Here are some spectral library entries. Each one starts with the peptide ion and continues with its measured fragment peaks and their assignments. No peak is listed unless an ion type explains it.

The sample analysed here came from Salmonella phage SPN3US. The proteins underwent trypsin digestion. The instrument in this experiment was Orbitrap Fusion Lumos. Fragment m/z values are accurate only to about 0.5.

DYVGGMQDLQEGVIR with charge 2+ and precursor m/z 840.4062
104.1 : 8 = immonium M;
136.1 : 17 = immonium Y;
157.2 : 7 = y1-H2O;
175.2 : 23 = y1;
251.1 : 100 = a2;
279.1 : 75 = b2;
288.3 : 18 = y2;
350.3 : 7 = a3;
378.2 : 10 = b3;
435.2 : 6 = b4;
444.3 : 30 = y4;
464.3 : 5 = a5;
492.3 : 6 = b5;
529.3 : 8 = y9^2;
573.4 : 22 = y5;
701.4 : 33 = y6;
814.5 : 33 = y7;
831.6 : 7 = parent-H2O^2;
929.5 : 43 = y8;
930.5 : 6 = y8+i;
1040.6 : 9 = y9-NH3;
1057.5 : 33 = y9;
1058.5 : 9 = y9+i;
1188.6 : 11 = y10;
1245.7 : 13 = y11;
1302.7 : 38 = y12;
1303.6 : 6 = y12+i
Estimated confidence: high, 99%